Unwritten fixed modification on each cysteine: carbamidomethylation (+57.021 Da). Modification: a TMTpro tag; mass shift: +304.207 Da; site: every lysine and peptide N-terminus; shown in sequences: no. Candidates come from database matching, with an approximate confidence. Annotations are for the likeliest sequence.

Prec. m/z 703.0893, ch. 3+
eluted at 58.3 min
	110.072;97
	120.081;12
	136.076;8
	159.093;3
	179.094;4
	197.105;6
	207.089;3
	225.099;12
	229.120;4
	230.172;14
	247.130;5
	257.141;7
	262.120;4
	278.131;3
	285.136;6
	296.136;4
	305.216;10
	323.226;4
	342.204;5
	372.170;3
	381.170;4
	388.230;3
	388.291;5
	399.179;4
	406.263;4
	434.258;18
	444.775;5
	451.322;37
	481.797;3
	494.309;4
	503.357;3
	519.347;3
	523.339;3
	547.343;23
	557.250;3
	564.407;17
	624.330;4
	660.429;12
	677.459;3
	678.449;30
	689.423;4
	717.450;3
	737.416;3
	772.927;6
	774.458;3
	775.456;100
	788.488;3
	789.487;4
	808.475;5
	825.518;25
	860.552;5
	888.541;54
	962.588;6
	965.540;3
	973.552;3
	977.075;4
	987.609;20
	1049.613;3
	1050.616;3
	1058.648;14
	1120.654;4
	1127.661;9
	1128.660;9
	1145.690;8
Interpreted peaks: y1 (451.322) | y2 (564.407) | y3 (678.449) | y4 (825.518) | y5 (962.588) | y5++ (481.797) | y6 (1049.613) | y7 (1120.654) | b1 (434.258) | b2 (547.343) | b3 (660.429) | b4 (775.456) | b5 (888.541) | b6 (987.609) | b7 (1058.648) | b8 (1145.690) | b8-H2O (1127.661) | a1 (406.263) | a2 (519.347) | a5 (860.552) | internal SH-CO (197.105) | internal SH-H2O (207.089) | internal SH (225.099) | internal LD (229.120) | internal HF-CO (257.141) | internal FN (262.120) | internal HF (285.136) | internal ASH (296.136) | internal LLD (342.204) | internal SHF (372.170) | internal HFN (399.179) | immonium H (110.072) | immonium F (120.081) | tag ion (305.216) | y6 M+1 (1050.616) | b8-H2O M+1 (1128.660)
Candidate peptides:
1) ELLDLVASHFNLK [very strong, 99%]
Chemical formula: C85[13C]14H161N19[15N]4O26
Calculated mass: 2106.2334 Da
Mass error: +6.0 ppm
Explained intensity: 83%
Bonds covered: 12 of 12

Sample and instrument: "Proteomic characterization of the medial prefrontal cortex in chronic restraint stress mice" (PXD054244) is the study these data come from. Organism: Mus musculus. Conditions of this sample: material: medial prefrontal cortex. Proteolysis: trypsin. Spectra were acquired on Orbitrap Fusion Lumos.